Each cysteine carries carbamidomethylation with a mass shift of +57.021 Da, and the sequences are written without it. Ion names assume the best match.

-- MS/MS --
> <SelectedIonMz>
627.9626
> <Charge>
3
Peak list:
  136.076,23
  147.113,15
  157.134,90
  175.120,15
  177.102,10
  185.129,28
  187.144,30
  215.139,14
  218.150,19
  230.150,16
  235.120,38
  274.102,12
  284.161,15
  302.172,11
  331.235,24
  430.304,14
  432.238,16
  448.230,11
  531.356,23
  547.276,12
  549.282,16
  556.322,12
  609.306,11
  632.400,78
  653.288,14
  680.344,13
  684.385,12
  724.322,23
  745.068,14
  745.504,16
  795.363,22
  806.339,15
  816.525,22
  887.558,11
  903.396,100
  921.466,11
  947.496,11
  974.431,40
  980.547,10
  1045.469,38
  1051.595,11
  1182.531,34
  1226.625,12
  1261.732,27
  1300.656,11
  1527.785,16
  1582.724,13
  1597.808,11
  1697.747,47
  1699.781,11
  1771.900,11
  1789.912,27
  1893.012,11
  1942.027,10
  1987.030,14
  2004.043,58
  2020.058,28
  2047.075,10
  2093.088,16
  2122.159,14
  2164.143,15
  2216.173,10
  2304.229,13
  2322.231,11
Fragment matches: y1 = 175.120; y3 = 432.238; y7 = 806.339; y8 = 903.396; y9 = 974.431; y10 = 1045.469; y11 = 1182.531; y15 = 1582.724; y16 = 1697.747; b2 = 185.129; a2 = 157.134; internal DSA = 274.102
Peptide candidates: {"AIDSALEHAAPSGDDAWR": "secure"}
PTMs: none | Chemical formula: C80H120N24O29 | Theoretical neutral mass: 1880.8653 Da | Intensity explained: 33% | Order not fixed by the main ion series: A1-I2, S4-E7, S12-D15, A16-W17

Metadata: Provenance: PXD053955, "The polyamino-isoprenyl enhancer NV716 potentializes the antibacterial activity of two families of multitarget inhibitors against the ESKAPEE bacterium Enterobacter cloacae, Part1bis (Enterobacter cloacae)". Material from Enterobacter cloacae was analysed. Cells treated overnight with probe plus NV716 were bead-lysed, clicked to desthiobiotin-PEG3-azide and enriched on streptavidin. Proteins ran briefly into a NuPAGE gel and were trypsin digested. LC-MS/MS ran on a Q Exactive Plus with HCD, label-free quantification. The proteins were cleaved with trypsin. Note that the instrument was Q Exactive Plus. Fragment peaks have been charge-reduced to 1+ wherever their charge could be determined.